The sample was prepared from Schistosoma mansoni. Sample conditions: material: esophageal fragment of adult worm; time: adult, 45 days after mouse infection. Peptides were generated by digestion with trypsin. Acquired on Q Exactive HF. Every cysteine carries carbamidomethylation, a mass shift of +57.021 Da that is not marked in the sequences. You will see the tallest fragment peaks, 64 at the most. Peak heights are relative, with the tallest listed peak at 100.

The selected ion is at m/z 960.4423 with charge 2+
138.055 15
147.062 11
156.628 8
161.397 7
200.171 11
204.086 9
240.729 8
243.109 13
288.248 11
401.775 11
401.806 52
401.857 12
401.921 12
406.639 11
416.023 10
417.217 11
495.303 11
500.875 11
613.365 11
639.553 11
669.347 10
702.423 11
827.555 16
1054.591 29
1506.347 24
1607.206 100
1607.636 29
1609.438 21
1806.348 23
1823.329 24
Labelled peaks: 243.109 -> b2; 613.365 -> y5; 1054.591 -> y9
Putative IDs:
  NQMM[Oxidation]DTEPDKTPLQQK (0.35)
  NQM[Oxidation]MDTEPDKTPLQQK (0.25)
Positional isomers that this scan does not fully resolve.
Measured neutral mass: 1918.870 Da